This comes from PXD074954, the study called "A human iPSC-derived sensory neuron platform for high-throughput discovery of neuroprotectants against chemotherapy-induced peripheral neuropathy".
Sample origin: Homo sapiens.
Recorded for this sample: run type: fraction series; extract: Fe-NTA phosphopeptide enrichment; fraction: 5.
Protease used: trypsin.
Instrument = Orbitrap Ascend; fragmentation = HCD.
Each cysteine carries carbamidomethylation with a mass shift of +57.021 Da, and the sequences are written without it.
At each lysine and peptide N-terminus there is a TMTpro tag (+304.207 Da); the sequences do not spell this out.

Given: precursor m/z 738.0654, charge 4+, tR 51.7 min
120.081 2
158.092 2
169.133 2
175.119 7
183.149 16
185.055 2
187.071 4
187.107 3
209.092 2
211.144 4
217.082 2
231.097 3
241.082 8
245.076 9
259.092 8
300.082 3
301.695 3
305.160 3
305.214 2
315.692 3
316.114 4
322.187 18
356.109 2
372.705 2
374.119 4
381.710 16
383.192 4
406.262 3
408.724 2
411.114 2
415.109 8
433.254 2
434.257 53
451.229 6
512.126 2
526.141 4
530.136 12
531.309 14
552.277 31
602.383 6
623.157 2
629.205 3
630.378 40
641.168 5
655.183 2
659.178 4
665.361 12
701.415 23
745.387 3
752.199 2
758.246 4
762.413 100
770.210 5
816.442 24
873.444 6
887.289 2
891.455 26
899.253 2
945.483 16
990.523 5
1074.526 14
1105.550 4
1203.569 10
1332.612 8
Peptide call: EPVADEEEEDS(ph)DDDVEPITEFR
How sure: 99%
Monoisotopic mass: 2948.2297 Da
Matched intensity: 86%
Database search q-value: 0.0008
Organism: Homo sapiens
Order taken from the database: D10-D13
Interpreted peaks: 120.081: imm F, 158.092: y1-NH3+, 175.119: y1+, 183.149: PI-CO internal, 187.071: AD internal, 211.144: PI internal, 217.082: DE-CO internal, 231.097: TE internal, 241.082: EE-H2O internal, 245.076: DE internal, 259.092: EE internal, 305.160: y2-NH3+, 305.214: whole tag, 316.114: ADE internal, 322.187: y2+, 356.109: DEE-H2O internal, 372.705: y6-H2O++, 374.119: DEE internal, 381.710: y6++, 383.192: PVAD internal, 406.262: a1+, 434.257: b1+, 451.229: y3+, 531.309: b2+, 552.277: y4+, 602.383: a3+, 630.378: b3+, 665.361: y5+, 701.415: b4+, 745.387: y6-NH3+, 762.413: y6+, 816.442: b5+, 873.444: y7-H2O+, 891.455: y7+, 945.483: b6+, 990.523: y8+, 1074.526: b7+, 1105.550: y9+, 1203.569: b8+, 1332.612: b9+